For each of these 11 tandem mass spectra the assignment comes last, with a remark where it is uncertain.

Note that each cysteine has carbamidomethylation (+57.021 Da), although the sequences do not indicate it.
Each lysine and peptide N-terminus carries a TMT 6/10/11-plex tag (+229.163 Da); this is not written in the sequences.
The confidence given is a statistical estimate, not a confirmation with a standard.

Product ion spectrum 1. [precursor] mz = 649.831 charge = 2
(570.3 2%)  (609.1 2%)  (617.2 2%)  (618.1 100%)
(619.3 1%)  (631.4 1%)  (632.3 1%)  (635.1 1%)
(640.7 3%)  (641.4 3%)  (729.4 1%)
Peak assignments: 640.7 [p-H2O^2]
Top hit: SM[+15.9949]SASSGLSAR, probability 0.60; alternatively none of these, probability 0.40
Precursor neutral mass: 1297.647 Da

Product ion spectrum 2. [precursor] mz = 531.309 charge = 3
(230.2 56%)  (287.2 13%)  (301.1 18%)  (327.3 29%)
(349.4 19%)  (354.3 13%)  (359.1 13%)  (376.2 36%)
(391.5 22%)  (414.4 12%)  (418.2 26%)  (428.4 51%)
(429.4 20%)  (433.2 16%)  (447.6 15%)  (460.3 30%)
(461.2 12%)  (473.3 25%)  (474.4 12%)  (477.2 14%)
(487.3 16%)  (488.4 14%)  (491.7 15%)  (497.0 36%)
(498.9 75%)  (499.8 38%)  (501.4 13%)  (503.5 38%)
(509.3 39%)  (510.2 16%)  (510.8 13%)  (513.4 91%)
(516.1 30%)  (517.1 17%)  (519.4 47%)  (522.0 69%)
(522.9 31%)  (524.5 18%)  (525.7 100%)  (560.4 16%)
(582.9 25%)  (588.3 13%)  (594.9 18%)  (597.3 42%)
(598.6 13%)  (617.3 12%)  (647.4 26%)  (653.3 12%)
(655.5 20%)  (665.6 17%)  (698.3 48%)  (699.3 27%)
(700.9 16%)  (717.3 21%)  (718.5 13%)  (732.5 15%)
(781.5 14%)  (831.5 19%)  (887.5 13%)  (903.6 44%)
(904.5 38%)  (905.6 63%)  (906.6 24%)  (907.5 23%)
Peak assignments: 359.1 [y3 +SPR] | 460.3 [y4 +T] | 597.3 [y5 +H] | 698.3 [y6 +T] | 582.9 [y10^2] | 428.4 [b2 +VV] | 653.3 [b4 +PQ] | 781.5 [b5 +Q] | 617.3 [b9^2] | 525.7 [p-H2O^3] | 429.4 [b2 isotope] | 461.2 [y4 isotope] | 699.3 [y6 isotope]
Top hit: VVPQQITHTSPR, probability 0.99
Mods: only the fixed ones; Elemental formula: C67[13C]4H119N20[15N]O20; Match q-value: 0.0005; Precursor neutral mass: 1590.905 Da; Order not shown by the fragments: V1-V2, P3-Q4, S10-R12

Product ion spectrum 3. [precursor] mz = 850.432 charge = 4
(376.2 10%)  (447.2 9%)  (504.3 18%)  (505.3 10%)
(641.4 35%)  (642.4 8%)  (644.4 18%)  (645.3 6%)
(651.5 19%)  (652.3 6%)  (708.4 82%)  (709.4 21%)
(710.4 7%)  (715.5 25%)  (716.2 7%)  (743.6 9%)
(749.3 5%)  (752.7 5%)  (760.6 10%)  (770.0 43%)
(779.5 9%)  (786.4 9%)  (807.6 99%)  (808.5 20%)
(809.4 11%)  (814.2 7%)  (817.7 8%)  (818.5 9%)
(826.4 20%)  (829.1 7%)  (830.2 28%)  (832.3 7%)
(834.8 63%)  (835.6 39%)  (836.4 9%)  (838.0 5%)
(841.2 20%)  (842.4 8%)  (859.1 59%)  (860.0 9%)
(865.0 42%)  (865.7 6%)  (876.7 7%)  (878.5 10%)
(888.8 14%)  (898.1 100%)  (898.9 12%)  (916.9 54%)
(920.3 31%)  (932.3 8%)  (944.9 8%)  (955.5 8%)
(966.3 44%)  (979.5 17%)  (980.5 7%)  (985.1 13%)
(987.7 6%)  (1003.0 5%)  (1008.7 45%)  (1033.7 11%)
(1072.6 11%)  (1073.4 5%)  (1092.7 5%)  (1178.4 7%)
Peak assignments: 376.2 [y1 +K] | 447.2 [y2 +A] | 504.3 [y3 +G] | 651.5 [y4 +M[+15.9949]] | 708.4 [y5 +G] | 807.6 [y6 +V] | 878.5 [y7 +A] | 1092.7 [y9 +LT] | 786.4 [y20^3] | 1033.7 [y27^3] | 641.4 [b4] | 779.5 [b12^2] | 876.7 [b14^2 +PP] | 955.5 [b16^2 +SA] | 1072.6 [b18^2 +PH] | 715.5 [b18^3] | 770.0 [b19^3 +Y] | 841.2 [b21^3 +LT] | 865.0 [b22^3 +A] | 898.1 [b23^3 +V] | 916.9 [b24^3 +G] | 966.3 [b25^3 +M[+15.9949]] | 985.1 [b26^3 +G] | 1008.7 [b27^3 +A] | 920.3 [b15^2 or y24^3] | 642.4 [b4 isotope] | 652.3 [y4 isotope] | 709.4 [y5 isotope] | 808.5 [y6 isotope]
Top hit: APQDPASM[+15.9949]PCTRPPSAPHYLTAVGM[+15.9949]GAK, probability 0.99
Mods: oxidation on M8 and oxidation on M25; Elemental formula: C141[13C]8H238N38[15N]2O44S3; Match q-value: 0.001; Precursor neutral mass: 3397.699 Da; Order not shown by the fragments: P2-D4, P5-M8, P9-R12, S15-A16, P17-H18, L20-T21

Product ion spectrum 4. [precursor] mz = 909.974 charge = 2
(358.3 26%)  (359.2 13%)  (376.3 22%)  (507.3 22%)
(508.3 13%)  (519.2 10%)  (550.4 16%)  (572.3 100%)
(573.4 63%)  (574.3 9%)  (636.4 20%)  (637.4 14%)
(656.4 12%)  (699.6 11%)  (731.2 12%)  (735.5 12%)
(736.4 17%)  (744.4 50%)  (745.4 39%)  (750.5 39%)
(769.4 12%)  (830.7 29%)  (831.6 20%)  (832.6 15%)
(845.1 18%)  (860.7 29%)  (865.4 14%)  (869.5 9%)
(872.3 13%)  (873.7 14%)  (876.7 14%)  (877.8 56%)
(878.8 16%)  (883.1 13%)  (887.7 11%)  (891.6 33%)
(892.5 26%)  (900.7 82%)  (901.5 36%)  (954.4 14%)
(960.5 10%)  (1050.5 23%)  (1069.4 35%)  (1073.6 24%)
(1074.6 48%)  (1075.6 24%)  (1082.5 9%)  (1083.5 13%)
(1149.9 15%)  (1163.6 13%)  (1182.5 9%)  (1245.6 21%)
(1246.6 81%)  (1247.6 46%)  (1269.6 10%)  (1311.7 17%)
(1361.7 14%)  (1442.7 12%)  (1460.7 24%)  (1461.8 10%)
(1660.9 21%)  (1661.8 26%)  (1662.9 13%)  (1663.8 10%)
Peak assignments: 376.3 [y1 +K] | 550.4 [y3 +SS] | 750.5 [y5 +TV] | 1050.5 [y8 +NAD] | 1163.6 [y9 +L] | 1460.7 [y11 +CH] | 519.2 [b2 +EC] | 656.4 [b3 +H] | 769.4 [b4 +L] | 954.4 [b6 +NA] | 1069.4 [b7 +D] | 1269.6 [b9 +TV] | 358.3 [y1-H2O] | 1442.7 [y11-H2O] | 865.4 [b5-H2O or y6] | 900.7 [p-H2O^2] | 1461.8 [y11 isotope]
Top hit: ECHLNADTVSSK, probability 0.99
Mods: only the fixed ones; Elemental formula: C70[13C]8H129N19[15N]2O26S; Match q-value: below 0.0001; Precursor neutral mass: 1817.933 Da; Order not shown by the fragments: N5-A6, T8-V9

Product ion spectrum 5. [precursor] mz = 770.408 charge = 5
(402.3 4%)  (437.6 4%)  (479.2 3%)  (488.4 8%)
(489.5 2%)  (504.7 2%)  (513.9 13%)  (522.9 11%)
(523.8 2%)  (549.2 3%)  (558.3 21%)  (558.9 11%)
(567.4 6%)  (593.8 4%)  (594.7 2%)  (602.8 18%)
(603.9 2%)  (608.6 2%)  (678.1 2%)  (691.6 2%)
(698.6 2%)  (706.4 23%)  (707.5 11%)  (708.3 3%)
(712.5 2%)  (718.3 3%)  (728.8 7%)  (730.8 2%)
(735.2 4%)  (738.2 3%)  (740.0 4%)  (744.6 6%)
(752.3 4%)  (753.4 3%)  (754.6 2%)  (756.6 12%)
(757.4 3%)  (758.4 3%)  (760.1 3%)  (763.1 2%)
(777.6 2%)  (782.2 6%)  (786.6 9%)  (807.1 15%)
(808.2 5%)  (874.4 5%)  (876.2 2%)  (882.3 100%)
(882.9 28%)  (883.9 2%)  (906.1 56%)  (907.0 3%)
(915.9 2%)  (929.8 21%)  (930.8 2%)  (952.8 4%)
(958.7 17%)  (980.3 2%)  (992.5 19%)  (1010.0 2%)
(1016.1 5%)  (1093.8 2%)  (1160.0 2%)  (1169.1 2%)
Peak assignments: 756.6 [y12^2] | 807.1 [y21^3] | 882.3 [y23^3 +PE] | 906.1 [y24^3 +A] | 929.8 [y25^3 +A] | 958.7 [y26^3 +S] | 992.5 [y27^3 +T] | 706.4 [b4] | 874.4 [b6 +PA] | 602.8 [b10^2] | 1169.1 [b21^2] | 707.5 [b4 isotope]
Top hit: MTPFPATSAAPEPHPSTSTAQPVTPKPTSQATR, probability 0.90
Mods: only the fixed ones; Elemental formula: C163[13C]8H273N43[15N]2O53S; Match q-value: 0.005; Precursor neutral mass: 3847.004 Da; Order not shown by the fragments: M1-F4, P5-A6, P11-E12, P13-Q21, P22-R33

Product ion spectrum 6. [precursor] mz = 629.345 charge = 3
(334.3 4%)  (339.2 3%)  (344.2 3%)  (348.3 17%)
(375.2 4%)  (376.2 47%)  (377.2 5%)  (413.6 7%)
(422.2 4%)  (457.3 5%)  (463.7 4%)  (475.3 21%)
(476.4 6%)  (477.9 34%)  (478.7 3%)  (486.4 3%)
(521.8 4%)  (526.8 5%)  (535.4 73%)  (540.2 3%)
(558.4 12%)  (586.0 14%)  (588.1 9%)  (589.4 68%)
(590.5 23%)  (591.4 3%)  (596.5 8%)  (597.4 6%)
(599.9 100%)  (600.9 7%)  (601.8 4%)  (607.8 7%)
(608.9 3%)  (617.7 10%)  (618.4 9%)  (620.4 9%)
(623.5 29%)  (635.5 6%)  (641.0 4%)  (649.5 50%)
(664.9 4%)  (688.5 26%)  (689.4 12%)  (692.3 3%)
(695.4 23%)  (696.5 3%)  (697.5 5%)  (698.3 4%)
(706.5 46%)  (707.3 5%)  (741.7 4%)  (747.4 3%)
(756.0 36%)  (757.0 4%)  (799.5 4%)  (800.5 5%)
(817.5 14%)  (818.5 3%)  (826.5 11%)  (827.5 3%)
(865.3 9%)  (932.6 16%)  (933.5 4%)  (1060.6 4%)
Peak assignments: 376.2 [y1 +K] | 475.3 [y2 +V] | 589.4 [y3 +N] | 688.5 [y4 +V] | 817.5 [y5 +E] | 932.6 [y6 +D] | 1060.6 [y7 +Q] | 596.5 [y8^2 +M] | 664.9 [y9^2 +H] | 344.2 [b1 +N] | 457.3 [b2 +L] | 558.4 [b3 +T] | 695.4 [b4 +H] | 348.3 [b4^2] | 826.5 [b5 +M] | 477.9 [b6^2 +Q] | 535.4 [b7^2 +D] | 599.9 [b8^2 +E] | 649.5 [b9^2 +V] | 706.5 [b10^2 +N] | 756.0 [b11^2 +V] | 799.5 [y5-H2O] | 800.5 [y5-NH3] | 623.5 [p-H2O^3] | 377.2 [y1 isotope] | 476.4 [y2 isotope] | 590.5 [y3 isotope] | 689.4 [y4 isotope] | 696.5 [b4 isotope] | 818.5 [y5 isotope] | 827.5 [b5 isotope] | 933.5 [y6 isotope]
Top hit: NLTHMQDEVNVK, probability 0.99
Mods: only the fixed ones; Elemental formula: C75[13C]8H138N20[15N]2O25S; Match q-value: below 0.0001; Precursor neutral mass: 1885.013 Da; Order not shown by the fragments: none

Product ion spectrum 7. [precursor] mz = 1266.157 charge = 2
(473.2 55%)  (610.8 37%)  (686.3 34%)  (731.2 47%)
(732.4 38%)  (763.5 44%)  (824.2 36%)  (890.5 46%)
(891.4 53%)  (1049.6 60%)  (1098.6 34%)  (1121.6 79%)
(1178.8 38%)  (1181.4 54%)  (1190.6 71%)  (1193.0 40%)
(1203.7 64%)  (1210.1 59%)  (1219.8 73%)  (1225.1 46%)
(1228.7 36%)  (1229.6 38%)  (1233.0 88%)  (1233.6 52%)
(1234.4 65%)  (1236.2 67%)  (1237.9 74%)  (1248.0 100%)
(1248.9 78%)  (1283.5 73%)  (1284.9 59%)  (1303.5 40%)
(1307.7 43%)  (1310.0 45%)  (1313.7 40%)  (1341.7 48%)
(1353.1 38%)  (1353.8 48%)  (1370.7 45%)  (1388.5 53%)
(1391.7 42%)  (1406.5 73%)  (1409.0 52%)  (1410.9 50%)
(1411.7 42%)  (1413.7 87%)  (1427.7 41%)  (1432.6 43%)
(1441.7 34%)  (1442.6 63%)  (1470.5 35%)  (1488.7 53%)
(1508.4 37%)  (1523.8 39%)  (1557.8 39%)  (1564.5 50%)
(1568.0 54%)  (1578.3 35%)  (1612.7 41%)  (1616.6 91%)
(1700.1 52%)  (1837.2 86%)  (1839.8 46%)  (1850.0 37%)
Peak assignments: 473.2 [y2 +PK] | 1190.6 [y8] | 1353.8 [y9 +Y] | 1410.9 [y10 +G] | 1523.8 [y11 +I] | 763.5 [b5] | 1121.6 [b8 +NMI] | 1178.8 [b9 +G] | 1341.7 [b10 +Y] | 1411.7 [y10 isotope]
Top hit: ADAIYNMIGYPNFIMDPK, probability 0.90
Mods: only the fixed ones; Elemental formula: C111[13C]8H181N23[15N]2O31S2; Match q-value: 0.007; Precursor neutral mass: 2530.299 Da; Order not shown by the fragments: A1-Y5, N6-M7, P11-D16, P17-K18

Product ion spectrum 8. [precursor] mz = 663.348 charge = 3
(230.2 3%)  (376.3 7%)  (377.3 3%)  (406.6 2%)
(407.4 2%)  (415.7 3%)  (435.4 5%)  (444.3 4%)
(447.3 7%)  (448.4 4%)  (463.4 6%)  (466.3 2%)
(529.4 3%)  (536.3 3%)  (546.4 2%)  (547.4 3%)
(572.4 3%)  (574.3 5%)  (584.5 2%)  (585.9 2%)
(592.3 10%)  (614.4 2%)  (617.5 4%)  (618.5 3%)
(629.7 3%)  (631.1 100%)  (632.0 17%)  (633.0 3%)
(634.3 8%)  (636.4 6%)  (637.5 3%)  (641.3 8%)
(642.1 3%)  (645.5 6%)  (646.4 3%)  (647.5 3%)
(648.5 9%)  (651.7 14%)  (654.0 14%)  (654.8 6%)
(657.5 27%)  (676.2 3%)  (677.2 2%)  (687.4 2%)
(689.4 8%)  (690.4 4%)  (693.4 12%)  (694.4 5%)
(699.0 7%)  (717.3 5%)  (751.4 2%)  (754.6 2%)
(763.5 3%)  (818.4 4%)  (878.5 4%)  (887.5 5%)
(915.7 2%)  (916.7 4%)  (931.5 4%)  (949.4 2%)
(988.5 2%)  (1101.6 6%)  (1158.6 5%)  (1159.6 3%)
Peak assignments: 376.3 [y1 +K] | 463.4 [y2 +S] | 592.3 [y3 +E] | 693.4 [y4 +T] | 887.5 [y6 +GH] | 529.4 [y8^2 +GL] | 585.9 [y9^2 +L] | 818.4 [b5] | 931.5 [b6 +L] | 988.5 [b7 +G] | 1101.6 [b8 +L] | 1158.6 [b9 +G] | 648.5 [b10^2 +H] | 699.0 [b11^2 +T] | 763.5 [b12^2 +E] | 574.3 [y3-H2O] | 657.5 [p-H2O^3] | 694.4 [y4 isotope] | 1159.6 [b9 isotope]
Top hit: NECGQLGLGHTESK, probability 0.99
Mods: only the fixed ones; Elemental formula: C77[13C]8H140N22[15N]2O28S; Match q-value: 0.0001; Precursor neutral mass: 1987.022 Da; Order not shown by the fragments: N1-Q5

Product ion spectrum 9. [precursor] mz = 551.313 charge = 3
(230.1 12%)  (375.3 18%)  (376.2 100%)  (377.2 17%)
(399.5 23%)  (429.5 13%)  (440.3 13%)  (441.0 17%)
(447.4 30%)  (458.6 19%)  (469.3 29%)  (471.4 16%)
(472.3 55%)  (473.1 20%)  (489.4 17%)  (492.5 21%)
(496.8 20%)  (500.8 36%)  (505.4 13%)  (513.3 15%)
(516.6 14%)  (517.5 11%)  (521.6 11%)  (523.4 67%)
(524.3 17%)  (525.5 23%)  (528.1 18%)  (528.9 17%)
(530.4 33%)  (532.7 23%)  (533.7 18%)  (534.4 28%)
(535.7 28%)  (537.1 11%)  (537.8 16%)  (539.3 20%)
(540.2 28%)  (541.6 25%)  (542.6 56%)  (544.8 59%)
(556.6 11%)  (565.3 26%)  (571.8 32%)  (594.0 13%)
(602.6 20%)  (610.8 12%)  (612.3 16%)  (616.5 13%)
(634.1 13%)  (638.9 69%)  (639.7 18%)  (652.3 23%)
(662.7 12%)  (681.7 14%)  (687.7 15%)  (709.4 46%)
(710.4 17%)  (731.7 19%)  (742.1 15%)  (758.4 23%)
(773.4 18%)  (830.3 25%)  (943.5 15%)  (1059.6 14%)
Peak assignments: 376.2 [y1 +K] | 523.4 [y2 +F] | 652.3 [y3 +E] | 709.4 [y4 +G] | 440.3 [y6^2 +GI] | 496.8 [y7^2 +I] | 525.5 [y8^2 +G] | 662.7 [y10^2 +CN] | 489.4 [b2 +VC] | 773.4 [b5 +NGI] | 830.3 [b6 +G] | 943.5 [b7 +I] | 472.3 [b7^2] | 500.8 [b8^2 +G] | 565.3 [b9^2 +E] | 638.9 [b10^2 +F] | 377.2 [y1 isotope] | 524.3 [y2 isotope] | 710.4 [y4 isotope]
Top hit: VCNGIGIGEFK, probability 0.99
Mods: only the fixed ones; Elemental formula: C68[13C]8H124N16[15N]2O20S; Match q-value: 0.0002; Precursor neutral mass: 1650.917 Da; Order not shown by the fragments: none

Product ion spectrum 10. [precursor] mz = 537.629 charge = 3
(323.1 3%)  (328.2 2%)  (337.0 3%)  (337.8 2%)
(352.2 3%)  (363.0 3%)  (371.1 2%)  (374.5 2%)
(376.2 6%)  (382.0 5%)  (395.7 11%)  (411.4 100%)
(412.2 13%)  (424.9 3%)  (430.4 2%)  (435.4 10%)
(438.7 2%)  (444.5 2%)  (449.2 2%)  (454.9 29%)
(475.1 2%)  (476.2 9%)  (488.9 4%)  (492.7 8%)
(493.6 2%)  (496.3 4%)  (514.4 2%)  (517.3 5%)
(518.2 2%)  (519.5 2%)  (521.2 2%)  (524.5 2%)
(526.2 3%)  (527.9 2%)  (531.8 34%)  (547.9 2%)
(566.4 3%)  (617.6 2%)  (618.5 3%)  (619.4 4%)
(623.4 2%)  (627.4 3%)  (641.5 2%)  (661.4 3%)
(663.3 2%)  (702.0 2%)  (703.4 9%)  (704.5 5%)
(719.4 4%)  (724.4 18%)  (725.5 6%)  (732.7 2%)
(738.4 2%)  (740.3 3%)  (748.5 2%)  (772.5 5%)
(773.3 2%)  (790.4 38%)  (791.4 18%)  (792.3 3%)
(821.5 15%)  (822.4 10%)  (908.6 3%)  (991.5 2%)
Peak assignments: 627.4 [y5] | 724.4 [y6 +P] | 821.5 [y7 +P] | 411.4 [y7^2] | 908.6 [y8 +S] | 454.9 [y8^2] | 547.9 [y9^2 +W] | 517.3 [b3 +ESA] | 703.4 [b4 +W] | 790.4 [b5 +S] | 395.7 [b5^2] | 492.7 [b7^2 +PP] | 435.4 [b6-H2O^2] | 531.8 [p-H2O^3] | 518.2 [b3 isotope] | 704.5 [b4 isotope] | 725.5 [y6 isotope] | 791.4 [b5 isotope]
Top hit: ESAWSPPPIEIR, probability 0.90
Mods: only the fixed ones; Elemental formula: C71[13C]4H116N17[15N]O21; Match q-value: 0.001; Precursor neutral mass: 1609.865 Da; Order not shown by the fragments: E1-A3, P8-R12

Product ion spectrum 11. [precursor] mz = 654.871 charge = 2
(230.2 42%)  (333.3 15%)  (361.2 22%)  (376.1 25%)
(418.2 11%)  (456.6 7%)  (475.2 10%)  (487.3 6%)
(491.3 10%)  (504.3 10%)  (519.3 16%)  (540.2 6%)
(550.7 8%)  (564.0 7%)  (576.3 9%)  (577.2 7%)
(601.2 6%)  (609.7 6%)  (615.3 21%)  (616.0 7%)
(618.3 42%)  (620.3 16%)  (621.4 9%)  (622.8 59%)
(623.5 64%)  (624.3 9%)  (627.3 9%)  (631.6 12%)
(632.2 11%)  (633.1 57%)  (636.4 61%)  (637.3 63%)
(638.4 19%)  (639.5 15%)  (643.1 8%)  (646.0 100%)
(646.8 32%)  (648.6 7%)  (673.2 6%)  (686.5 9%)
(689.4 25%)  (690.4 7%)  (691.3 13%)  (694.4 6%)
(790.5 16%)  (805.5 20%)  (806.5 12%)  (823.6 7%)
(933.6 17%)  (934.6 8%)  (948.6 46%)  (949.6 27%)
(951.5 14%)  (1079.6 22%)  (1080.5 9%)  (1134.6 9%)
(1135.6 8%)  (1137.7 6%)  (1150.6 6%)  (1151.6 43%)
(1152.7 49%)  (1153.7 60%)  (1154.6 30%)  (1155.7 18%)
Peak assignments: 376.1 [y1 +K] | 576.3 [y3 +SI] | 948.6 [y7] | 361.2 [b1 +M] | 418.2 [b2 +G] | 933.6 [b7] | 333.3 [a1] | 504.3 [a3] | 646.0 [p-H2O^2] | 934.6 [b7 isotope] | 949.6 [y7 isotope]
Top hit: MGNNSSIK, probability 0.90
Mods: only the fixed ones; Elemental formula: C49[13C]8H99N13[15N]2O17S; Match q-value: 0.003; Precursor neutral mass: 1307.727 Da; Order not shown by the fragments: N3-S5, S6-I7

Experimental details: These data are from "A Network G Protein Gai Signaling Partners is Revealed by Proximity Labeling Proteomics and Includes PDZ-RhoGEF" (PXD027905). Taxon: Homo sapiens. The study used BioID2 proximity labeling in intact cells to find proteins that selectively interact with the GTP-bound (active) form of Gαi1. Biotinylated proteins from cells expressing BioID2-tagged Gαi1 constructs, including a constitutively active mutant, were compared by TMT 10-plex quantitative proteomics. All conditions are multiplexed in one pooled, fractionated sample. Digested with trypsin. Instrument used: Orbitrap Fusion. Fragmentation used: CID. MS2 resolution: low (0.5 m/z tolerance).